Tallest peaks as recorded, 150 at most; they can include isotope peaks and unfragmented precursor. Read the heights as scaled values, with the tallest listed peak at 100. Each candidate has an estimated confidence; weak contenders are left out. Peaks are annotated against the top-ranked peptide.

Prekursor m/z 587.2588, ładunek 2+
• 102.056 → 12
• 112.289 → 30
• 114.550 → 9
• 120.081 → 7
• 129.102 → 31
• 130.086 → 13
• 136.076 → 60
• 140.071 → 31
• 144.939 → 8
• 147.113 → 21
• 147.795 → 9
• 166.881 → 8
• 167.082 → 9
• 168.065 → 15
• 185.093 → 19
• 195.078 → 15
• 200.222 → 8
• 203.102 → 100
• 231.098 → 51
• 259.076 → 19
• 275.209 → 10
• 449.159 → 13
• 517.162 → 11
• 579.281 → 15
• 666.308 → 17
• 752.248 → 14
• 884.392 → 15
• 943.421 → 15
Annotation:
  147.11 y1 +K
  579.28 y5
  666.31 y6 +S
  943.42 y8 +YN
  231.10 b2 +TE
  129.10 y1-H2O
  130.09 y1-NH3
  203.10 a2
  102.06 imm E
  136.08 imm Y
Candidate: TEYNSEMTAK
Match probability: 0.90
Matched intensity: 57% | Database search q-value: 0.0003 | Neutral mass: 1172.503 Da

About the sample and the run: Conditions of this sample: organism: Treponema pedis; material: cell pellet. The sample was digested using trypsin. The spectra were recorded on Q Exactive.